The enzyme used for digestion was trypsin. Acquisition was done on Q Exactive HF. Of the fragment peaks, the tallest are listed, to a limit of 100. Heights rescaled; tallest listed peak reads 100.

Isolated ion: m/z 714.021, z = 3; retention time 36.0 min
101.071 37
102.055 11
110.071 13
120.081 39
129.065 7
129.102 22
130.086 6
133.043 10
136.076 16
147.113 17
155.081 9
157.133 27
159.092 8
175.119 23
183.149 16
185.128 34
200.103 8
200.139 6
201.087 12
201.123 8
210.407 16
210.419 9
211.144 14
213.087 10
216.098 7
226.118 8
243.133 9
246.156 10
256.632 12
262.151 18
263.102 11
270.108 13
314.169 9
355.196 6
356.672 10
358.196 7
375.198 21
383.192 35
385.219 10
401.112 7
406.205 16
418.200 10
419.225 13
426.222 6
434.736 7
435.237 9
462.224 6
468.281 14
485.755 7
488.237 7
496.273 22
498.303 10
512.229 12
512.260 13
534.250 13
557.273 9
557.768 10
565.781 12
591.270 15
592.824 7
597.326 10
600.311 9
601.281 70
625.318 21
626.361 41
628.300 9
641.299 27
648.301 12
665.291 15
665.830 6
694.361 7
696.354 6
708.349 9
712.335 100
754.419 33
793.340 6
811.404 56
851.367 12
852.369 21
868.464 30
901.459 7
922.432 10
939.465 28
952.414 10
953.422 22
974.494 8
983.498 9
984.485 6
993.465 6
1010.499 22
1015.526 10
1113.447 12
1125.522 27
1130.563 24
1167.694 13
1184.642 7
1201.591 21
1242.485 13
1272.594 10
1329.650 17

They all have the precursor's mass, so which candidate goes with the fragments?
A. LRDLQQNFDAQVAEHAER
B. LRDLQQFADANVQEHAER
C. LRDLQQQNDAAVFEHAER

Option A.

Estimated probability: 99%
Ions assigned: 712.34 -> y6 | 811.40 -> y7 | 626.36 -> b5 | 120.08 -> imm(F) | 101.07 -> imm(Q) | 754.42 -> b6 | 868.46 -> b7 | 939.47 -> y8 | 1125.52 -> y10 | 641.30 -> y5 | 1130.56 -> b9 | 175.12 -> y1 | 1010.50 -> y9 | 1201.59 -> b10 | 375.20 -> y3 | 1329.65 -> b11 | 406.21 -> y7^2+ | 512.26 -> y4 | 110.07 -> imm(H) | 256.63 -> y4^2+ | 565.78 -> b9^2+ | 201.09 -> internal AE | 263.10 -> internal FD | 102.06 -> imm(E) | 498.30 -> b4 | 922.43 -> y8-17 | 1272.59 -> y11 | 1015.53 -> b8 | 356.67 -> y6^2+ | 385.22 -> b3 | 708.35 -> p-17^3+ | 557.27 -> b9-17^2+ | 200.10 -> internal AQ | 434.74 -> b7^2+ | 993.47 -> y9-17 | 426.22 -> b7-17^2+